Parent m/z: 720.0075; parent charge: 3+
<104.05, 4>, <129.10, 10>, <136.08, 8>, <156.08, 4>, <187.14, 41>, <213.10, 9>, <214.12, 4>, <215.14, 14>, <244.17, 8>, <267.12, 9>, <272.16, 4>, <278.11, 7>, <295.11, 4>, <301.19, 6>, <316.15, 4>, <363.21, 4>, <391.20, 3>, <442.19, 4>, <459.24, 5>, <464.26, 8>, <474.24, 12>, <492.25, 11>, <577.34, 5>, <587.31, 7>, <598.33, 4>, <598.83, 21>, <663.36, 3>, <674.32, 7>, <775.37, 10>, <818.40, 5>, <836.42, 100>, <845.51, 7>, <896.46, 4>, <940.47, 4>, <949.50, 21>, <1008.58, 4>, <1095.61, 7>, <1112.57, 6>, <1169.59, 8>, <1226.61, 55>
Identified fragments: 104.05 -> Imm-M, 136.08 -> Imm-Y, 156.08 -> y1, 213.10 -> y2, 267.12 -> a2, 295.11 -> b2, 459.24 -> y4, 674.32 -> y6, 775.37 -> y7, 940.47 -> b8
Ranked matches:
1) MYFKVDGVSGNNATSQFVGH: 90%
Modified residues: none
Mass error: +2.7 ppm
Share of listed intensity explained: 14%
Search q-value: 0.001
Neutral mass: 2157.001 Da
Order not fixed by the main ion series: M1-Y2, F3-V8, S9-A13, S15-Q16, F17-V18

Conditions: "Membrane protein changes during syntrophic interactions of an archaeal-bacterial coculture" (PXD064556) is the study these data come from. The study's record names Nitratidesulfovibrio vulgaris str. Hildenborough and Methanococcus maripaludis S2. Enzyme: trypsin. Instrument: Orbitrap Exploris 480; fragmentation: HCD.